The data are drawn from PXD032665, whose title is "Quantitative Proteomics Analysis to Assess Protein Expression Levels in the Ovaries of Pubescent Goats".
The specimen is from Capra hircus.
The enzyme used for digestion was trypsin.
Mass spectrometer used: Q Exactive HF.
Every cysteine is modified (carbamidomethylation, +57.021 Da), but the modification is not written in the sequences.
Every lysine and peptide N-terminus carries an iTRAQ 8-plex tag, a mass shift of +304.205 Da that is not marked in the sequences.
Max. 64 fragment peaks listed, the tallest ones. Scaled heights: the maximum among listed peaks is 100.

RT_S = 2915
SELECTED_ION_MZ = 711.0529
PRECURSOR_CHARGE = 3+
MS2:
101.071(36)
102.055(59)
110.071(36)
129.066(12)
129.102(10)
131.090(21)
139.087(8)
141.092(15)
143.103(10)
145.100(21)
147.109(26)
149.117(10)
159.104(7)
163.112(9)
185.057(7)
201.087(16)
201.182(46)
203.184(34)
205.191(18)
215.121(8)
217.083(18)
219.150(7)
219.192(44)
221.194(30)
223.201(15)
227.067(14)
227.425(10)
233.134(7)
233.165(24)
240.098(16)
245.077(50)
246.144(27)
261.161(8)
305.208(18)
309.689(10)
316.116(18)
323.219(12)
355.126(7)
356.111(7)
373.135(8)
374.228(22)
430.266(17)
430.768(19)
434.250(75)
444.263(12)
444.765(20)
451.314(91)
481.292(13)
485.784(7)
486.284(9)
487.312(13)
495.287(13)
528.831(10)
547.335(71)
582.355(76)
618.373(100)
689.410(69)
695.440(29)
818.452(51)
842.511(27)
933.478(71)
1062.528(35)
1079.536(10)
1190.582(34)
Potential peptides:
1) ELAAEDEQVFLMK, 0.99
Molecular formula: C81[13C]14H155N21[15N]2O29S | Theoretical neutral mass: 2130.1492 Da | Matched intensity: 58% | Neutral mass: 2130.137 Da | Order not shown by the fragments: none
Fragment matches:
451.314 → y1
582.355 → y2
695.440 → y3
842.511 → y4
434.250 → b1
547.335 → b2
618.373 → b3
689.410 → b4
818.452 → b5
933.478 → b6
1062.528 → b7
1190.582 → b8
201.087 → AE internal
217.083 → ED-CO internal
227.067 → ED-H2O internal
245.077 → ED internal
355.126 → DEQ-H2O internal
373.135 → DEQ internal
101.071 → Imm-Q
102.055 → Imm-E
305.208 → intact tag